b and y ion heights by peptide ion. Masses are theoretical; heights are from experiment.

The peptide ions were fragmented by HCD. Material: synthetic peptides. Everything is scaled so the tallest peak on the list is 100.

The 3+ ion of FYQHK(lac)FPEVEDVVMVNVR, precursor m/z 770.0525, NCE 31
175.119; 100% = y1
274.187; 2% = y2
311.139; 1% = b2
359.207; 3% = y6^2+
388.230; 23% = y3
487.299; 9% = y4
510.751; 2% = b7^2+
618.339; 18% = y5
624.806; 3% = b9^2+
689.327; 13% = b10^2+
717.408; 22% = y6
746.841; 4% = b11^2+
776.373; 7% = b5
816.476; 5% = y7
923.441; 23% = b6
931.503; 19% = y8
935.480; 2% = y15^2+
1060.546; 10% = y9
1149.536; 6% = b8
1159.614; 3% = y10
1288.657; 6% = y11
1377.647; 1% = b10
1385.709; 4% = y12
1492.674; 3% = b11

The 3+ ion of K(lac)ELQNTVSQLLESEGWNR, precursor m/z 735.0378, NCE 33
175.119; 18% = y1
286.158; 29% = b4^2+
289.162; 13% = y2
330.166; 21% = b2
393.703; 24% = b6^2+
443.237; 15% = b7^2+
443.250; 15% = b3
475.241; 10% = y3
486.753; 11% = b8^2+
532.263; 59% = y4
571.309; 15% = b4
607.325; 9% = b10^2+
661.305; 23% = y5
685.352; 14% = b5
748.337; 76% = y6
786.399; 29% = b6
816.902; 2% = y14^2+
877.380; 100% = y7
885.468; 12% = b7
937.474; 2% = y16^2+
990.464; 94% = y8
1100.558; 15% = b9
1103.548; 29% = y9
1213.642; 5% = b10
1231.607; 6% = y10
1318.639; 21% = y11

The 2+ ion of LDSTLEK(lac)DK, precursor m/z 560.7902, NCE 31
147.113; 45% = y1
229.118; 100% = b2
262.140; 45% = y2
316.150; 45% = b3
352.695; 1% = y5^2+
417.198; 1% = b4
446.735; 3% = y7^2+
462.256; 39% = y3
591.298; 24% = y4
704.383; 35% = y5
805.430; 6% = y6
892.462; 26% = y7
974.468; 3% = b8
1007.489; 9% = y8

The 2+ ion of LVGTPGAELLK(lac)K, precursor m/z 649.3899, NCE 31
147.113; 12% = y1
213.160; 58% = b2
270.181; 23% = b3
347.229; 16% = y2
371.229; 16% = b4
460.313; 10% = y3
464.279; 50% = y8^2+
514.803; 5% = y9^2+
525.303; 1% = b6
573.397; 9% = y4
596.340; 1% = b7
702.440; 3% = y5
725.383; 2% = b8
773.477; 3% = y6
830.498; 11% = y7
927.551; 100% = y8
1028.599; 3% = y9
1085.620; 39% = y10
1151.667; 1% = b11
1184.688; 2% = y11

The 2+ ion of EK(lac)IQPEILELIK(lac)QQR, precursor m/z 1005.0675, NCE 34
175.119; 10% = y1
303.178; 5% = y2
330.166; 50% = b2
431.236; 7% = y3
443.250; 17% = b3
571.309; 3% = b4
631.352; 14% = y4
633.353; 1% = b10^2+
744.436; 10% = y5
840.488; 2% = y13^2+
857.520; 13% = y6
910.488; 1% = b7
986.563; 17% = y7
1023.572; 1% = b8
1099.647; 23% = y8
1212.731; 10% = y9
1341.774; 6% = y10
1438.826; 100% = y11
1566.885; 13% = y12
1679.969; 9% = y13